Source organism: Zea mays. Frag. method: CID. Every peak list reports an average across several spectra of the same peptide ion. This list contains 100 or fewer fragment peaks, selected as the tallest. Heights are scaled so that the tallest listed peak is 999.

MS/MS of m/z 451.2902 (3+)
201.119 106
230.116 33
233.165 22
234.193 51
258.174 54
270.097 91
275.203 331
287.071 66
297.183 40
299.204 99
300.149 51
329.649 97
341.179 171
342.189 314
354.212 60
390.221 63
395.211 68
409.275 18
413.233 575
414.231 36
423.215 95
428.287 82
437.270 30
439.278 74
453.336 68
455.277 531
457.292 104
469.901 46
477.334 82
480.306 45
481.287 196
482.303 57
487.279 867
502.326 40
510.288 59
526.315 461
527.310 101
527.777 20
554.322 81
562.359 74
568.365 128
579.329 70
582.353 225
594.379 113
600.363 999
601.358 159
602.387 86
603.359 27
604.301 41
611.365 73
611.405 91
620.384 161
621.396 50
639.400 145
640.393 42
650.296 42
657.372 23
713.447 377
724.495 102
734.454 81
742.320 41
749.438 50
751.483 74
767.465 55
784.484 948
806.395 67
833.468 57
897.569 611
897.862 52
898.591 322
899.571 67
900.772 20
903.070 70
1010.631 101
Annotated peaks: a(2) (201.119) | y(2)-17 (258.174) | y(2) (275.203) | internal PDK (341.179) | b(3) (342.189) | y(3) (390.221) | b(4)-18 (437.270) | b(4) (455.277) | y(4) (487.279) | y(10)^2 (562.359) | b(5) (568.365) | y(5)-18 (582.353) | b(11)-18^2 (594.379) | y(5) (600.363) | y(5) isotope (601.358) | b(11)^2 (603.359) | y(11)-17^2 (611.365) | a(6) (611.405) | b(6)-18 (621.396) | b(6) (639.400) | b(6) isotope (640.393) | y(6) (713.447) | b(7)-18 (734.454) | y(7)-17 (767.465) | y(7) (784.484) | y(8) (897.569) | y(9) (1010.631)
Interpretation: IDLLLAILPDKK [99%]
Intensity explained: 61%
Backbone bonds with an ion: 10 of 11
Residues the ladder does not order: I1-D2